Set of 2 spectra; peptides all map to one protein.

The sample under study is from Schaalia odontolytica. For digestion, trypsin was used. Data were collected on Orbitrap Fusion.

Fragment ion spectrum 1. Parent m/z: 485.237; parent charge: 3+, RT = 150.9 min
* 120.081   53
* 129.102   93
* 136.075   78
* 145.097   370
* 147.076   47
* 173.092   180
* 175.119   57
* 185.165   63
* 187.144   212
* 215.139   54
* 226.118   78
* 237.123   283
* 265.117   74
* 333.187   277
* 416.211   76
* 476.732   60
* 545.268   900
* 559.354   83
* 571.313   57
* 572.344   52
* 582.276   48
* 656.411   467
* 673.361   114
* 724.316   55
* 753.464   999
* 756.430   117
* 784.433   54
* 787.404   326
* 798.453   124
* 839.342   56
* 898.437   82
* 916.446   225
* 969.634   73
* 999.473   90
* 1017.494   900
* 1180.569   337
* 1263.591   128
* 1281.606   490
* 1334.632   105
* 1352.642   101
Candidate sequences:
  TATYTENKPDGTR, probability 0.99
Ions assigned:
| m/z | ion |
|---|---|
| 136.075 | imm. Y |
| 145.097 | a2 |
| 173.092 | b2 |
| 175.119 | y1 |
| 237.123 | int TY-CO |
| 265.117 | int TY |
| 333.187 | y3 |
| 545.268 | y5 |
| 673.361 | y6 |
| 787.404 | y7 |
| 898.437 | y8-H2O |
| 916.446 | y8 |
| 1017.494 | y9 |
| 1263.591 | y11-H2O |
| 1281.606 | y11 |
| 1334.632 | y12-H2O |
| 1352.642 | y12 |

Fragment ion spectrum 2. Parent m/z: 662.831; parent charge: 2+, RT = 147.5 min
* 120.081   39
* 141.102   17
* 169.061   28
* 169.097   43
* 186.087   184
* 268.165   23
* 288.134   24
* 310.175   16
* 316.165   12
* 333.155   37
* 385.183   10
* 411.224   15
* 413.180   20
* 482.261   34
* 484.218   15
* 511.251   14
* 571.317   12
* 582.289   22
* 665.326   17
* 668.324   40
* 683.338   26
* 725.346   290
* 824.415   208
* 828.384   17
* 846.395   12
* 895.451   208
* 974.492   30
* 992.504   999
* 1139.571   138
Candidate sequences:
  ANFPAVGGEATYK, probability 0.99
Ions assigned:
| m/z | ion |
|---|---|
| 120.081 | imm. F |
| 141.102 | int PA-CO |
| 169.061 | b2-NH3 |
| 169.097 | int PA |
| 186.087 | b2 |
| 268.165 | int PAV |
| 310.175 | y2 |
| 316.165 | int FPA |
| 333.155 | b3 |
| 411.224 | y3 |
| 413.180 | b4-NH3 |
| 482.261 | y4 |
| 484.218 | b5-NH3 |
| 511.251 | int PAVGGE |
| 668.324 | y6 |
| 725.346 | y7 |
| 824.415 | y8 |
| 895.451 | y9 |
| 974.492 | y10-H2O |
| 992.504 | y10 |
| 1139.571 | y11 |

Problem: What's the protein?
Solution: Collagen-binding protein (APY09_01955, A0A0V8RYL5).